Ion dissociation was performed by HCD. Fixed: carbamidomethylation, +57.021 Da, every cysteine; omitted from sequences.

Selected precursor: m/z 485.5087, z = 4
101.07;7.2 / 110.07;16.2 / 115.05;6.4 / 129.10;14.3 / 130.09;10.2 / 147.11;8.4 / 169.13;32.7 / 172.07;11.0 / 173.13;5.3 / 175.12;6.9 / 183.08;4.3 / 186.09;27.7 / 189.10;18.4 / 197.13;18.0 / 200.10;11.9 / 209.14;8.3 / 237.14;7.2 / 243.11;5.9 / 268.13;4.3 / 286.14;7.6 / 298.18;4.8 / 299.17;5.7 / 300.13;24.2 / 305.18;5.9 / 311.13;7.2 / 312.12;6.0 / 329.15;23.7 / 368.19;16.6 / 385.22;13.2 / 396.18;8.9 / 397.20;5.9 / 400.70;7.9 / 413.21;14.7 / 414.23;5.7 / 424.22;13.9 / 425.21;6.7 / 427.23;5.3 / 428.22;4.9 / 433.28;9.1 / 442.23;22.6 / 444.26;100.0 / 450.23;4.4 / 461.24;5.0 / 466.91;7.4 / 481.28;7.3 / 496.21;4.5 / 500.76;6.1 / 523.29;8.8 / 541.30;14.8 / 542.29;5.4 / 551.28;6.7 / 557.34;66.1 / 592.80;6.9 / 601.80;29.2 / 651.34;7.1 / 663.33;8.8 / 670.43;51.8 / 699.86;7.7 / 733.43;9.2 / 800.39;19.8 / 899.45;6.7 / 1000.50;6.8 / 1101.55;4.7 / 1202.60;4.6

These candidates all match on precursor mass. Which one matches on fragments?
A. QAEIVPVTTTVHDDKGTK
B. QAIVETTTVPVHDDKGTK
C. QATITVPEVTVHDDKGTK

The answer is QAEIVPVTTTVHDDKGTK, option A. Totals of matched b and y ions: 21 for A, 12 for B and 12 for C.

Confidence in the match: secure
Explained peaks: 601.80 is y11++ | 329.15 is b3 | 442.23 is b4 | 800.39 is y7 | 110.07 is Imm-H | 541.30 is b5 | 129.10 is y1-H2O | 424.22 is b4-H2O | 200.10 is b2 | 130.09 is y1-NH3 | 433.28 is y4 | 663.33 is y6 | 523.29 is b5-H2O | 147.11 is y1 | 400.70 is y7++ | 699.86 is y13++ | 466.91 is y13+++ | 311.13 is b3-H2O | 101.07 is a1 | 651.34 is y12++ | 592.80 is y11-H2O++ | 1000.50 is y9 | 551.28 is y10++ | 899.45 is y8 | 425.21 is b4-NH3 | 500.76 is y9++ | 312.12 is b3-NH3 | 305.18 is y3 | 298.18 is internal PVT | 1101.55 is y10 | 1202.60 is y11 | 496.21 is internal HDDK | 450.23 is y8++ | 183.08 is b2-NH3